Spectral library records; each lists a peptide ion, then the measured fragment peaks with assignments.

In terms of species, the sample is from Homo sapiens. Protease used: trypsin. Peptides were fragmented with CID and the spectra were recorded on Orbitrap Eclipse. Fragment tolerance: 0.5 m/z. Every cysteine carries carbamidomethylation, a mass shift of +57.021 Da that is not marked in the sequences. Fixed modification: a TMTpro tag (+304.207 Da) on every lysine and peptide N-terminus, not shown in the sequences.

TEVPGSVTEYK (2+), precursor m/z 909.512
    406.3	7 = b1
    451.4	14 = y1
    535.3	49 = b2
    536.3	15 = b2 M+1
    606.4	18 = a3
    607.4	6
    614.4	20 = y2
    615.4	9 = y2 M+1
    634.4	82 = b3
    635.3	31 = b3 M+1
    743.4	7 = y3
    844.5	16 = y4
    845.5	11 = y4 M+1
    875.5	6 = b6
    883.2	6
    887.8	8
    888.6	9
    891.7	8
    900.8	8 = prec-H2O++
    974.5	7 = b7
    1075.5	6 = b8
    1184.6	100 = y8
    1185.6	96
    1186.6	23
    1204.5	13 = b9
    1205.5	10 = b9 M+1
    1283.7	10 = y9
    1284.7	13
    1367.6	7 = b10
    1368.6	9
    1413.7	7
    1589.7	6
    1657.8	14
    1658.8	14
    1659.7	13
    1660.8	12
    1661.8	16
    1662.8	18
    1663.8	29
    1664.8	21
P(correct): 99%

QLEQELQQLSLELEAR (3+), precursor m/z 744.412
    375.2	11 = y3
    451.3	20
    466.9	12 = b5++
    488.3	17 = y4
    523.5	22 = b6++
    548.4	8
    564.4	11
    587.4	13
    617.3	26 = y5
    618.4	7 = y5 M+1
    631.1	8
    651.5	37 = b8++
    652.9	34
    662.1	9
    687.4	15
    699.2	9
    700.6	7
    708.1	100 = b9++
    709.1	14
    716.5	17
    726.4	22
    727.4	18
    730.4	15 = y6
    799.2	43 = b11-H2O++
    802.3	7
    817.4	36 = y7
    818.5	15 = y7 M+1
    852.5	9
    872.7	33 = b12++
    873.6	8
    925.5	8
    929.2	29 = b13++
    930.5	15 = y8
    932.5	13 = b5
    993.8	21 = b14++
    1028.9	8 = b15++
    1029.7	15
    1045.6	10 = b6
    1058.6	7 = y9
    1173.7	7 = b7
P(correct): 99%

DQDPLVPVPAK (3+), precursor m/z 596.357
    247.1	13
    310.3	52 = y3++
    380.7	5 = b4++
    408.4	100 = y5++
    409.3	7
    416.2	6
    437.3	7 = b5++
    451.4	13 = y1
    457.9	6 = y6++
    478.3	7
    486.9	50 = b6++
    522.3	11 = y2
    535.4	7 = b7++
    546.3	5
    552.3	6
    560.9	5
    561.7	7
    579.5	5
    584.9	22 = b8++
    587.4	9
    619.4	39 = y3
    620.4	11
    647.4	6
    670.4	5
    732.3	7 = a4
    743.6	5
    744.5	5
    760.4	5 = b4
    777.0	13
    815.5	26 = y5
    816.5	14 = y5 M+1
    842.0	6
    873.4	9 = b5
    945.5	32
    946.5	15
    972.5	63 = b6
    973.5	30 = b6 M+1
    974.5	7
    1168.6	8 = b8
    1169.6	5 = b8 M+1
P(correct): 99%